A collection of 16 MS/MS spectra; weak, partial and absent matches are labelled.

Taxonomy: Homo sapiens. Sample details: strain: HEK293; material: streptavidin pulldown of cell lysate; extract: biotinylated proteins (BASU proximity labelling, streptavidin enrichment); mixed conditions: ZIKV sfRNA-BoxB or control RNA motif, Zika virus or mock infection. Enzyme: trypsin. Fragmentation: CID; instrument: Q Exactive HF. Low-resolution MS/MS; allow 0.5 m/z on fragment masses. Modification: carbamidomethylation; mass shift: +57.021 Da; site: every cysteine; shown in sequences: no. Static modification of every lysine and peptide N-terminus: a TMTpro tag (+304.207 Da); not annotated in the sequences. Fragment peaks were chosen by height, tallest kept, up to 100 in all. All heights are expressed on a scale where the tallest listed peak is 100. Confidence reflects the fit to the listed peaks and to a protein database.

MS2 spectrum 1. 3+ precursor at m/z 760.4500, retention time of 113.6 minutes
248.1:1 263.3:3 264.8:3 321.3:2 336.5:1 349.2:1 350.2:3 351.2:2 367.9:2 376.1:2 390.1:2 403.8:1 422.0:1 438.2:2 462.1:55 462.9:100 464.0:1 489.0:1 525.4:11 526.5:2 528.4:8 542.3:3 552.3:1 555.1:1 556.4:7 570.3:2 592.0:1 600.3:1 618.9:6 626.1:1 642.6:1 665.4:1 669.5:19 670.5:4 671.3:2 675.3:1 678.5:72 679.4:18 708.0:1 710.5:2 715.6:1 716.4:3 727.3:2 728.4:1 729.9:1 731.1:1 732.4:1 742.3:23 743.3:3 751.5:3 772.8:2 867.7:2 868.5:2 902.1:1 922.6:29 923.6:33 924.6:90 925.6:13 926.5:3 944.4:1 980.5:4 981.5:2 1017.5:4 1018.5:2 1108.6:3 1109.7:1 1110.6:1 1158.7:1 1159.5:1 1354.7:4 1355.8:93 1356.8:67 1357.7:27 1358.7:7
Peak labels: -
Candidate peptides: unassigned
Neutral mass: 2278.328 Da

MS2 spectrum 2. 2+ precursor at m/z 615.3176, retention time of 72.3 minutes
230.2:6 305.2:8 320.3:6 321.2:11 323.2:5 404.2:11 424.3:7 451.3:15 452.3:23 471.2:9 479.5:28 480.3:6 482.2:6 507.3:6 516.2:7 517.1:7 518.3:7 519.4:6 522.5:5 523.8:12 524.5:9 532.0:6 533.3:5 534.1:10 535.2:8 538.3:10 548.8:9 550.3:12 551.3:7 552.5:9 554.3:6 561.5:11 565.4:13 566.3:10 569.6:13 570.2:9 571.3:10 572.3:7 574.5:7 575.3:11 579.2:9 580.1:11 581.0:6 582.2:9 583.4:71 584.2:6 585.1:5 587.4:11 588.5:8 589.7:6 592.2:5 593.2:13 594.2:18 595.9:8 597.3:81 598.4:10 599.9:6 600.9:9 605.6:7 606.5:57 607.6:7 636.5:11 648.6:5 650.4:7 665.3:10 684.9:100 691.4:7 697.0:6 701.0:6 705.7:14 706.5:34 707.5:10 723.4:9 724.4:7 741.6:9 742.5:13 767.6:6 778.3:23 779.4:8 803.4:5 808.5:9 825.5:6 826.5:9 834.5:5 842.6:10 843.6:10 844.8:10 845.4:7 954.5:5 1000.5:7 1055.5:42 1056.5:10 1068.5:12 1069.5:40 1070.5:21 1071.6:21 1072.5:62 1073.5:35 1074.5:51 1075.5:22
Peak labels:
mz,ion
507.3,y(4)+
594.2,y(5)+
665.3,y(6)+
778.3,y(7)+
452.3,b(1)+
565.4,b(2)+
636.5,b(3)+
723.4,b(4)+
1055.5,b(7)+
424.3,a(1)+
606.5,p-H2O++
779.4,y(7)+ 13C
1056.5,b(7)+ 13C
Candidate peptides:
1. FLASCGDR: 0.65
Neutral mass: 1228.621 Da

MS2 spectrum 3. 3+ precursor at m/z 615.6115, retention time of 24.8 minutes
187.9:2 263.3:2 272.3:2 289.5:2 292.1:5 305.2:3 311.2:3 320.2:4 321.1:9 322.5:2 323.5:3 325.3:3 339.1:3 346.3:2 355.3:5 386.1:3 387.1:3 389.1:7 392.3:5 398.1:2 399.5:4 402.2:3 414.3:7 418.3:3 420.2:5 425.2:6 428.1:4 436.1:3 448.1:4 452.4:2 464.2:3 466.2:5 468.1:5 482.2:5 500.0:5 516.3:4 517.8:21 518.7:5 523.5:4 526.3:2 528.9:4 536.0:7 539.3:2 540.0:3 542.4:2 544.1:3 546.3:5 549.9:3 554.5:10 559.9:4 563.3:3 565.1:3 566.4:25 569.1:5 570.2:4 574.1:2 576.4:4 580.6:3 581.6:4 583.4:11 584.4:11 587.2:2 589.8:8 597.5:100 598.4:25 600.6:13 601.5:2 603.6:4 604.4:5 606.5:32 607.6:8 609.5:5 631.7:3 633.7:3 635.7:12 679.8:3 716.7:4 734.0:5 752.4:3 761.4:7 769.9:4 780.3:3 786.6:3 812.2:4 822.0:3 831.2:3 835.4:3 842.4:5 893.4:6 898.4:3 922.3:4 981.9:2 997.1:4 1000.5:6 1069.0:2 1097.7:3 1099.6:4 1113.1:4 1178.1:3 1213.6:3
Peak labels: -
Candidate peptides: no reliable match
Neutral mass: 1843.813 Da

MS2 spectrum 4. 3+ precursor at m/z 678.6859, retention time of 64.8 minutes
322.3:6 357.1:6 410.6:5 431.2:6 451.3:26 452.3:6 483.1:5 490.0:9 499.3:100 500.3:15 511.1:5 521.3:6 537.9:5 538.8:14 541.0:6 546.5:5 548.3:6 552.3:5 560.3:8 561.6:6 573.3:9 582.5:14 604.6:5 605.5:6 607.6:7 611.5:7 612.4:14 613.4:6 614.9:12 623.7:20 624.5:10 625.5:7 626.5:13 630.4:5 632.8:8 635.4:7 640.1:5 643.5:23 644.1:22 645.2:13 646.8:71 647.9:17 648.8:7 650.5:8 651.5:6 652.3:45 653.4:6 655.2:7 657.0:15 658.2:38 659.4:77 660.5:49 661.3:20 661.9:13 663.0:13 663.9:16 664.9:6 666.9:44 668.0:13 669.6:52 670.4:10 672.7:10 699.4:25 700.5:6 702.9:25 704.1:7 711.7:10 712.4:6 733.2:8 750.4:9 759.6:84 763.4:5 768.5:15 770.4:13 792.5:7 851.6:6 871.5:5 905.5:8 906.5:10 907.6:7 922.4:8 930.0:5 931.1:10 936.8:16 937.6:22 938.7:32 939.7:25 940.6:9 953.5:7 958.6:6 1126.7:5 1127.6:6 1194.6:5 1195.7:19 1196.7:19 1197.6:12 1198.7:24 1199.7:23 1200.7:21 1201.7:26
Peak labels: -
Candidate peptides: no peptide assigned
Neutral mass: 2033.036 Da

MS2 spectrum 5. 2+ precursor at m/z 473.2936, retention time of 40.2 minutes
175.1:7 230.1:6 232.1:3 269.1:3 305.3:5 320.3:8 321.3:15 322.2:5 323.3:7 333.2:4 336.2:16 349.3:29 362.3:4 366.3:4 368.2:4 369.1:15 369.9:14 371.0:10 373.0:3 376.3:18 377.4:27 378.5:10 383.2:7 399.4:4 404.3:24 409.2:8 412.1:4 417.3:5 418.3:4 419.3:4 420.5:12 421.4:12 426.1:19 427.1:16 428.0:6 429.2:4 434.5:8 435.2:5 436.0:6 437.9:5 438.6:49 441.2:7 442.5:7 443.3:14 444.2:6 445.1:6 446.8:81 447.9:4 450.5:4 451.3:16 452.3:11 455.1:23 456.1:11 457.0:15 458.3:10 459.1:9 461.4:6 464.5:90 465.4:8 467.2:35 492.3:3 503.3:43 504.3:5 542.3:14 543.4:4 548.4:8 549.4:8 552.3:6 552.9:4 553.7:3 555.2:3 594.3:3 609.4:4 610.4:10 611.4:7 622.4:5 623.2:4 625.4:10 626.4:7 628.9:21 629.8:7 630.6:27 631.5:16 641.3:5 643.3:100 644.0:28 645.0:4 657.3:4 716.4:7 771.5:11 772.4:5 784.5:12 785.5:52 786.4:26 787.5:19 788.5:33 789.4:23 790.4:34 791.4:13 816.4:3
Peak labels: -
Candidate peptides: not identified
Neutral mass: 944.573 Da

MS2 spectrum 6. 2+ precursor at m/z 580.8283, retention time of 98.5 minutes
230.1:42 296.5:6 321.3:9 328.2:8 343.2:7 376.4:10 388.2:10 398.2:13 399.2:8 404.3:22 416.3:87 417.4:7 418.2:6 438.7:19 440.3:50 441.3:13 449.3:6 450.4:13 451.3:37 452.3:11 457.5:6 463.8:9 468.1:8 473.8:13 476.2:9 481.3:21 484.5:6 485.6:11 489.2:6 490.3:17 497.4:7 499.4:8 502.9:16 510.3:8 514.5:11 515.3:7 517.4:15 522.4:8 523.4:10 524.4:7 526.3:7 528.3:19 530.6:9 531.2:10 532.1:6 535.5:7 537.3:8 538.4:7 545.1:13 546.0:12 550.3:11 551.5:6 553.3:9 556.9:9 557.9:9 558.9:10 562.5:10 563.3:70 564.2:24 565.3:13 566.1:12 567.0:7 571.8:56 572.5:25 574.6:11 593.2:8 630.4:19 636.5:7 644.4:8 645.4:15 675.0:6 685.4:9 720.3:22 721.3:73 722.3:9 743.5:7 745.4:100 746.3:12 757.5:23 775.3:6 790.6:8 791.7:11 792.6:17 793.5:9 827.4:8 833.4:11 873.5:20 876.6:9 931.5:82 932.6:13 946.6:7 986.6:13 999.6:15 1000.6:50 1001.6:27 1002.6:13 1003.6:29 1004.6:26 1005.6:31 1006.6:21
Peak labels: -
Candidate peptides: no reliable match
Neutral mass: 1159.642 Da

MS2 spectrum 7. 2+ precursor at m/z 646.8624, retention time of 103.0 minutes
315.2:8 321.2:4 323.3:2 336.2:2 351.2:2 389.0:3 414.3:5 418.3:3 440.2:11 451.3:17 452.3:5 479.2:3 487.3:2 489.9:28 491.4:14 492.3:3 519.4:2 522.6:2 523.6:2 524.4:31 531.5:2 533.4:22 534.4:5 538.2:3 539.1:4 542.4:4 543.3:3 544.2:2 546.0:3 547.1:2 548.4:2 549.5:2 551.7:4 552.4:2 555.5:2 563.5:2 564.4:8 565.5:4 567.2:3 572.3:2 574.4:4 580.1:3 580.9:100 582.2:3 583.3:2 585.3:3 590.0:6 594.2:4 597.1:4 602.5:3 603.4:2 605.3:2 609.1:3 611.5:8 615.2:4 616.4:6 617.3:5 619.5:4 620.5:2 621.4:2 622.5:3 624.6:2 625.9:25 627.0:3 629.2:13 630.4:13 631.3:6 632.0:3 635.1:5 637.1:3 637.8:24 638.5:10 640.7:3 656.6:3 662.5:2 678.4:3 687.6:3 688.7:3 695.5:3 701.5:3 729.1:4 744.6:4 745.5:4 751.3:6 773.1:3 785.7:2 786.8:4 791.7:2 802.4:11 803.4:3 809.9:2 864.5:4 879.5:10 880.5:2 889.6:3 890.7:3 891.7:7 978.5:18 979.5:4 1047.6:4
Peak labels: -
Candidate peptides: unidentified
Neutral mass: 1291.710 Da

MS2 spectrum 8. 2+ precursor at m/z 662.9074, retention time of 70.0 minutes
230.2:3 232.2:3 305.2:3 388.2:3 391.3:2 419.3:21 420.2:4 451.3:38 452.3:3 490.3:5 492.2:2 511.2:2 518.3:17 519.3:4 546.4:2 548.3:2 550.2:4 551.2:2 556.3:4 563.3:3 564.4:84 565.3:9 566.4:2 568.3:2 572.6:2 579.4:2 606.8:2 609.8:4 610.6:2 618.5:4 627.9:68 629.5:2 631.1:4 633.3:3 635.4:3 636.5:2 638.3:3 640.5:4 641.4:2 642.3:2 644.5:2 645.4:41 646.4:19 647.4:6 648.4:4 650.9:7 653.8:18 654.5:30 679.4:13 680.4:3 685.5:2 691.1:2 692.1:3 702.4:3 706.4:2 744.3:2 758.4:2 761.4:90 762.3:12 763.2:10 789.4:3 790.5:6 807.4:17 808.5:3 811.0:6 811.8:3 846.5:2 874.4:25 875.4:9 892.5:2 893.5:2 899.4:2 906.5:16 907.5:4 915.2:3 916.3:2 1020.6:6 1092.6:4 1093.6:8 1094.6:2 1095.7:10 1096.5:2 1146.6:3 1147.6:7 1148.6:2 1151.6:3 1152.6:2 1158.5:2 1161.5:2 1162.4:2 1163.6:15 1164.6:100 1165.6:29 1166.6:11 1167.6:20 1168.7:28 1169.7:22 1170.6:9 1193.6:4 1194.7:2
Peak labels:
mz,ion
451.3,y(1)+
550.2,y(2)+
679.4,y(3)+
807.4,y(5)+
906.5,y(6)+
419.3,b(1)+
518.3,b(2)+
646.4,b(4)+
874.4,b(6)+
789.4,y(5)-H2O+
790.5,y(5)-NH3+
490.3,a(2)+
846.5,a(6)+
653.8,p-H2O++
420.2,b(1)+ 13C
452.3,y(1)+ 13C
519.3,b(2)+ 13C
647.4,b(4)+ 13C
680.4,y(3)+ 13C
808.5,y(5)+ 13C
875.4,b(6)+ 13C
907.5,y(6)+ 13C
Candidate peptides:
1. NVAGEVK: 0.35
Neutral mass: 1323.800 Da

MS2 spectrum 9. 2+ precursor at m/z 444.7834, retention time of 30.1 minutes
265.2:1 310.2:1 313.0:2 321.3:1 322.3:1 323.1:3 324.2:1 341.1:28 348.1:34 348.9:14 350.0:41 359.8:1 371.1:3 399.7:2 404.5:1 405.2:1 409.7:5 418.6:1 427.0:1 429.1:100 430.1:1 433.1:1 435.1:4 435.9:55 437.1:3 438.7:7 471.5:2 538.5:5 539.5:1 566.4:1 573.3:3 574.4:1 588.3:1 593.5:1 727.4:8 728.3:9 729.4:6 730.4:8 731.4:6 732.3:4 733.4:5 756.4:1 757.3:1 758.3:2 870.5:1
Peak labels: -
Candidate peptides: none found
Neutral mass: 887.552 Da

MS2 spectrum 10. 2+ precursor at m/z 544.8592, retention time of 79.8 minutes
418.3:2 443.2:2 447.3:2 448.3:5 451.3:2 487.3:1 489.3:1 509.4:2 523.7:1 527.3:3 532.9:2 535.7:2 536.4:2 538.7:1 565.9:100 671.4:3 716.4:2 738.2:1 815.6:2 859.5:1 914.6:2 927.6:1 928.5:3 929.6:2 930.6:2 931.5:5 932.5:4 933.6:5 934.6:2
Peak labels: -
Candidate peptides: no peptide assigned
Neutral mass: 1087.704 Da

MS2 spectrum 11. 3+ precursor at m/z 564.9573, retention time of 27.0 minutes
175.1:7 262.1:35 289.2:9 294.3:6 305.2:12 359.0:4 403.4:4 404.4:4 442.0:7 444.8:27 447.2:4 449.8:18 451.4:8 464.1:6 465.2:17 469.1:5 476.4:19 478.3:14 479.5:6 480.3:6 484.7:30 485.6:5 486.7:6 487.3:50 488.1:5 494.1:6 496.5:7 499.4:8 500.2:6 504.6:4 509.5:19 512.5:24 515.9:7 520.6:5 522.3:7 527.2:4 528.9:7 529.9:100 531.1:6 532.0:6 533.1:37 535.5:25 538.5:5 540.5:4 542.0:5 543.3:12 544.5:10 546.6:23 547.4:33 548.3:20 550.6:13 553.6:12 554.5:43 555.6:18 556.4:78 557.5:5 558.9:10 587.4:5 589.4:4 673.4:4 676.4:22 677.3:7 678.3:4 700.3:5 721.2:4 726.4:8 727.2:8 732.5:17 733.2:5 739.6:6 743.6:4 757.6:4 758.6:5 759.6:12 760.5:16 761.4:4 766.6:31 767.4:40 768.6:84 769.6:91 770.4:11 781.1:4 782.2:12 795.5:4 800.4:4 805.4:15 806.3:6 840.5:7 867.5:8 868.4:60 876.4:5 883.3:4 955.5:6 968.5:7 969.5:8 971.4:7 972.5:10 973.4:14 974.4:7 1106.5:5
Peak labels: -
Candidate peptides: unknown
Neutral mass: 1691.850 Da

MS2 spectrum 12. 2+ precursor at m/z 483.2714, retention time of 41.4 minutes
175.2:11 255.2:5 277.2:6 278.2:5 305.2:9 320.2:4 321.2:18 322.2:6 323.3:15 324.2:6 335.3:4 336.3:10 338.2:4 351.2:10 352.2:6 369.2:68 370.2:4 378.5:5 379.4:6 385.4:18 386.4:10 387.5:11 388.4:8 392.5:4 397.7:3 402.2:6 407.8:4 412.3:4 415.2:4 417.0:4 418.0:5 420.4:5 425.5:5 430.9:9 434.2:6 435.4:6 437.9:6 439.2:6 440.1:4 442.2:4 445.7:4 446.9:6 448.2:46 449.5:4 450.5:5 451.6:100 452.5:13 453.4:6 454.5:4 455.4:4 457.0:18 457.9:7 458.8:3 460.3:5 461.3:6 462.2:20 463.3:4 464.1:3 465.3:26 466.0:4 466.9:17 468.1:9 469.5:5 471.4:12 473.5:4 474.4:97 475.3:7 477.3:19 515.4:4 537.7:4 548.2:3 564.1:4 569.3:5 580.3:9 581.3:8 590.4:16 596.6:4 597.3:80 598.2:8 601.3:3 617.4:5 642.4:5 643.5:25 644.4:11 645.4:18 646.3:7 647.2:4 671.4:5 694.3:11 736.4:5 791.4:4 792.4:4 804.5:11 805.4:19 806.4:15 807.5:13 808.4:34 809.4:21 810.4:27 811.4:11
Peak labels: -
Candidate peptides: no confident match
Neutral mass: 964.528 Da

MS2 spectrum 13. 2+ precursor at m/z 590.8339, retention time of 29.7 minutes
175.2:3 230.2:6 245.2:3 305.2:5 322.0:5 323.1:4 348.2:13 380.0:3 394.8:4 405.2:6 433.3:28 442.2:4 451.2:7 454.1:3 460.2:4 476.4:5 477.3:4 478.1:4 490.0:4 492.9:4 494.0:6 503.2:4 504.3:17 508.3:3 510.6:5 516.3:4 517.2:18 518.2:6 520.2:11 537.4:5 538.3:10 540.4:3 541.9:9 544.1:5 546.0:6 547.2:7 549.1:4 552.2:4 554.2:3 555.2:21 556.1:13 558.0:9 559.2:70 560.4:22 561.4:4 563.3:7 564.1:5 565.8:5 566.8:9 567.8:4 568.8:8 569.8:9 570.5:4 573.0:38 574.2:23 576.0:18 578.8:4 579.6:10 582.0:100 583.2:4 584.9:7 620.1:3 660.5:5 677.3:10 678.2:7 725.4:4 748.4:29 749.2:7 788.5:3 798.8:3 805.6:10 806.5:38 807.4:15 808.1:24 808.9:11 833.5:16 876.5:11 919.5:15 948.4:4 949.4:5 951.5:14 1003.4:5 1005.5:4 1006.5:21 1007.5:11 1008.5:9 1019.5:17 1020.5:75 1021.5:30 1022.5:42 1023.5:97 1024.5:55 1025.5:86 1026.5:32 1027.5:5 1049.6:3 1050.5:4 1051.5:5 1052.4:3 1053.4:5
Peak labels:
mz,ion
175.2,y(1)+
677.3,y(6)+
748.4,y(7)+
433.3,b(1)+
504.3,b(2)+
806.5,b(5)+
919.5,b(6)+
1006.5,b(7)+
245.2,y(2)-NH3+
788.5,b(5)-H2O+
405.2,a(1)+
476.4,a(2)+
563.3,a(3)+
582.0,p-H2O++
749.2,y(7)+ 13C
807.4,b(5)+ 13C
1007.5,b(7)+ 13C
Candidate peptides:
1. QASSQLSR: 0.60
Neutral mass: 1179.653 Da

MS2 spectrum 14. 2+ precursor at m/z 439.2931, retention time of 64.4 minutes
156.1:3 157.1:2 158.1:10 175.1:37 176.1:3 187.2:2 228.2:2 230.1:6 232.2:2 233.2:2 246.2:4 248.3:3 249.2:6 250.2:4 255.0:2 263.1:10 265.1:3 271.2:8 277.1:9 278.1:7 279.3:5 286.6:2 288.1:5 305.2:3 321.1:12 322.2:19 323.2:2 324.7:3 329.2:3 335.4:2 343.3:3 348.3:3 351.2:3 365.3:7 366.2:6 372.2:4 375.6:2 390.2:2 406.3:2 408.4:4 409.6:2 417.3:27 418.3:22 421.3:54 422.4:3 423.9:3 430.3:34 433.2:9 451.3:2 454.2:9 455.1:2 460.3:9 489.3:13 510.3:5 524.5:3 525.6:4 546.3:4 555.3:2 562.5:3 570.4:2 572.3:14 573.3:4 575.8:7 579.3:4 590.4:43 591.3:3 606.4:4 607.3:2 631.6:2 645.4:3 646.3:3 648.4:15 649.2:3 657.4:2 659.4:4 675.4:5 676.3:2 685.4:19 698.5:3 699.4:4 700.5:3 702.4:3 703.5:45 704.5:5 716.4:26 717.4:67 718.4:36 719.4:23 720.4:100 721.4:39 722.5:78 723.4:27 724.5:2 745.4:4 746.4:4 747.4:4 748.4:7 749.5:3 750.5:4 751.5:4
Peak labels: -
Candidate peptides: none found
Neutral mass: 876.572 Da

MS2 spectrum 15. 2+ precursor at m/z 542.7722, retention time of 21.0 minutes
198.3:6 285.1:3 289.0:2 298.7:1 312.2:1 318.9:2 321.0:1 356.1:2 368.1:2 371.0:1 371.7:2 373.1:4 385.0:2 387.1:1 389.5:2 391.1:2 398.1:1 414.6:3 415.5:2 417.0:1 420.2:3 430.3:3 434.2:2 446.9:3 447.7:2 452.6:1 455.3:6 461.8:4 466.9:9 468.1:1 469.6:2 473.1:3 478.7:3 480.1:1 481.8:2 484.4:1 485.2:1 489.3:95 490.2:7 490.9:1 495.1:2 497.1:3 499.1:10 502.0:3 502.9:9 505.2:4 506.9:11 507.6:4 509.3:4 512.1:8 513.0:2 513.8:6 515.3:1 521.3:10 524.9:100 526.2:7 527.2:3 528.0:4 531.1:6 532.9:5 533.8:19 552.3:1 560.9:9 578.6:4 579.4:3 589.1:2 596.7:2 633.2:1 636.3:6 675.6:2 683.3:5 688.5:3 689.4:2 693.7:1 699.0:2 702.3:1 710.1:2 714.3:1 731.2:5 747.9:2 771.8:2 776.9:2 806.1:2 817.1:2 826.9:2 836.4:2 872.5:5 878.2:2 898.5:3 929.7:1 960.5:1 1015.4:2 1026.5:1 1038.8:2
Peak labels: -
Candidate peptides: unassigned
Neutral mass: 1083.530 Da

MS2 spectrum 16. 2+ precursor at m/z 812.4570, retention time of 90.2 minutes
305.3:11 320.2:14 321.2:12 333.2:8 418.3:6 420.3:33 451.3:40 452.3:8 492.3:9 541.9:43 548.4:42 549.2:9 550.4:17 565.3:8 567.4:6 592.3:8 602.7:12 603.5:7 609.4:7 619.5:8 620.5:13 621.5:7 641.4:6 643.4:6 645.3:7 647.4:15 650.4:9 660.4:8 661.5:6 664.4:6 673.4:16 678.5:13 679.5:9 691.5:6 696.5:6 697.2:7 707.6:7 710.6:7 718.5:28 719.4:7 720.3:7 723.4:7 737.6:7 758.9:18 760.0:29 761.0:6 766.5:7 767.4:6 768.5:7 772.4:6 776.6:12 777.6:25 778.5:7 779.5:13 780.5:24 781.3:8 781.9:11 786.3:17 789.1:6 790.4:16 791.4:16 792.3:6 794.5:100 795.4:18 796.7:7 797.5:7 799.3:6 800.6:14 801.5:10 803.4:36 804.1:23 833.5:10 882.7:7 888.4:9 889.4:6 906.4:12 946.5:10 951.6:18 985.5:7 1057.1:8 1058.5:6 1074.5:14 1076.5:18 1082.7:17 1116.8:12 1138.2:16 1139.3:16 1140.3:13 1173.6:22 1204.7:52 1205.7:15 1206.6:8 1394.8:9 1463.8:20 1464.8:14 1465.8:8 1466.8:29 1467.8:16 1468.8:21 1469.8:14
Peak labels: -
Candidate peptides: none found
Neutral mass: 1622.899 Da